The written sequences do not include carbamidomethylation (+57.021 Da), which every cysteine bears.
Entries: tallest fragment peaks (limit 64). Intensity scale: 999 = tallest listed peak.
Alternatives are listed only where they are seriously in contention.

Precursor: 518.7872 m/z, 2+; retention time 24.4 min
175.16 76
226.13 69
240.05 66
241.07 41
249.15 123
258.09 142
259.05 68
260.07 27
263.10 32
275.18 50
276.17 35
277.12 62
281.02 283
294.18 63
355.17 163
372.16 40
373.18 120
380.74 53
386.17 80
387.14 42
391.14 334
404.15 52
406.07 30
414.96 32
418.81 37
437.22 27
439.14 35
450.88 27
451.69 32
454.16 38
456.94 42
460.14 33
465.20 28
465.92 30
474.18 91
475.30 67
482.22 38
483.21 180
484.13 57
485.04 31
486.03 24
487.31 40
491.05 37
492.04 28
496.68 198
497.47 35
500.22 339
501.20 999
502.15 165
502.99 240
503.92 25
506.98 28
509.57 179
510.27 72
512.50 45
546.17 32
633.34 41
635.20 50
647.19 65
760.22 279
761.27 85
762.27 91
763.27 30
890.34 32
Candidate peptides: {"YIIKDEQK": "99%"}
Calculated mass: 1035.5601 Da
Error: -0.2 ppm
Matched intensity: 45%
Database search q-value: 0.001
Source protein: Uncharacterized protein YejA (yejA, P33913)
Residues: 293-300
Species: Escherichia coli
Peak annotations: {"a2": 249.15, "y2-NH3": 258.09, "y2": 275.18, "b2": 277.12, "b3-H2O": 372.16, "y3-H2O": 386.17, "y3": 404.15, "b4-H2O": 500.22, "b4-NH3 or y4-H2O": 501.20, "prec-H2O^2": 509.57, "b5": 633.34, "y5": 647.19, "y6": 760.22, "y6 isotope": 761.27, "b6": 762.27, "b6 isotope": 763.27, "b7": 890.34}

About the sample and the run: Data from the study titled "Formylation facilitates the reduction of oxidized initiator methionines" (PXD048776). Sample organism: Escherichia coli. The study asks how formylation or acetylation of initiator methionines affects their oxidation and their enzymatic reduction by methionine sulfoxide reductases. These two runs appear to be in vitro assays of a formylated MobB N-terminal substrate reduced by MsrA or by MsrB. Recorded for this sample: method: C18 nanoLC, Orbitrap Fusion Lumos, positive mode, DDA CID. The digestion used trypsin. Ion dissociation was performed by CID. The fragment scans are low resolution (about ±0.5 m/z).